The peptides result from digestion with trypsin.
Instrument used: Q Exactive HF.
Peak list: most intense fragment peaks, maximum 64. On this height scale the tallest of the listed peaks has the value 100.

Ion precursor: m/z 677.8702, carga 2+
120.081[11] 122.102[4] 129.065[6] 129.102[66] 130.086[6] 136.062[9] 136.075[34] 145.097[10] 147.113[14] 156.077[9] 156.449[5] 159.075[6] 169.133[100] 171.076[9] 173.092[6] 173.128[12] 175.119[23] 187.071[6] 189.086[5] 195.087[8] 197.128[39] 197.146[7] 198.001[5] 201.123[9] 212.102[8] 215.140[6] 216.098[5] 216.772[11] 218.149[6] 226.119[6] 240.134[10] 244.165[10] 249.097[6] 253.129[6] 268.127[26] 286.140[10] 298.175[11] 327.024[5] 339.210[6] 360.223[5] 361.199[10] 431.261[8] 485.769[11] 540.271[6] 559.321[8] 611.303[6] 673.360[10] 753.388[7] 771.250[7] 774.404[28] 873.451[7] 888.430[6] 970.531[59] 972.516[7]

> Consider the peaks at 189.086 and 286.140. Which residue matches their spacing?
Gap 97.054: proline (P), residue mass 97.053.

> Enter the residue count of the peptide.
It contains 15 residues.

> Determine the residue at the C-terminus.
It is lysine (K).

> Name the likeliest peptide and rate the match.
{"STPVPVTNGAAAAAK": 0.99}

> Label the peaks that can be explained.
129.102: y1-H2O+ | 130.086: y1-NH3+ | 147.113: y1+ | 171.076: b2-H2O+ | 189.086: b2+ | 201.123: y2-NH3+ | 218.149: y2+ | 268.127: b3-H2O+ | 286.140: b3+ | 298.175: int(TPV) | 360.223: y4+ | 431.261: y5+ | 485.769: y11++ | 559.321: y7+ | 673.360: y8+ | 774.404: y9+ | 970.531: y11+

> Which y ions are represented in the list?
y1, y2, y4, y5, y7, y8, y9 and y11.

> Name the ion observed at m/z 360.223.
The peak at m/z 360.223 is y4+: the last 4 residues (AAAK), charge 1+.

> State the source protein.
Myosin-1 (ALT_9215, A0AAN4PSY8, Aspergillus lentulus), residues 1453 to 1467 (other genes whose proteins hold it: 2).

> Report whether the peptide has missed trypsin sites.
No site was missed.